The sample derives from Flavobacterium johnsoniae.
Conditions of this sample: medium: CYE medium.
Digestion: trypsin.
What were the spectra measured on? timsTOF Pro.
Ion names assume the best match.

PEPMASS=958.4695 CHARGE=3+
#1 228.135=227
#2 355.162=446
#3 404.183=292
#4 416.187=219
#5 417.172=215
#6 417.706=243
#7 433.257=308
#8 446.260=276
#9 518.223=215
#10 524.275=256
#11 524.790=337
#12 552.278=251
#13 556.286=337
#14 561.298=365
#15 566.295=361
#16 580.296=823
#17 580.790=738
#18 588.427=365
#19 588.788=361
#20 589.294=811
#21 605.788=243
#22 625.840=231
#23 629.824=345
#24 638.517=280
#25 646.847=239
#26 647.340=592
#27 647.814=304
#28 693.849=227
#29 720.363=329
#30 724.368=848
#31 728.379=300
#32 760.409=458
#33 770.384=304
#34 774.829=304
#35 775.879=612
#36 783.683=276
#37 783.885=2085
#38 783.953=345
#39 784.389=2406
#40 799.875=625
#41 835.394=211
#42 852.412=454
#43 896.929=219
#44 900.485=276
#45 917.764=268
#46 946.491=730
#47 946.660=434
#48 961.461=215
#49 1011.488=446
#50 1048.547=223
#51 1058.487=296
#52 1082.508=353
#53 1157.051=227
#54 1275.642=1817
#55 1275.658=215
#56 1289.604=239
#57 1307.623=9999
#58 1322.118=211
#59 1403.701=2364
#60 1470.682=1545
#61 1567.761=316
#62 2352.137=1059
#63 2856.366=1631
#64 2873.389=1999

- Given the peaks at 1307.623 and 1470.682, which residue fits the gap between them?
  The separation is 163.059, consistent with tyrosine (Y) at residue mass 163.063.

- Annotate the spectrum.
  561.298,y5
724.368,y6
852.412,y7
1082.508,y9
605.788,y10 2+
1307.623,y11
1470.682,y12
799.875,y13 2+
433.257,b3
760.409,b6
946.491,b7
524.275,b8 2+
588.788,b9 2+
1275.642,b10
1403.701,b11
783.885,b12 2+
1011.488,b16 2+
1157.051,b18 2+
835.394,y7-NH3
417.706,y7-H2O 2+
1289.604,y11-H2O
693.849,b11-NH3 2+
2873.389,precursor
228.135,internal-VQ
355.162,internal-PQE
518.223,internal-YPQE
784.389,b12 2+ isotope

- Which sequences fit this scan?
  RLYAQQWTEVQYPQETQYDLTGR
P(correct): 99%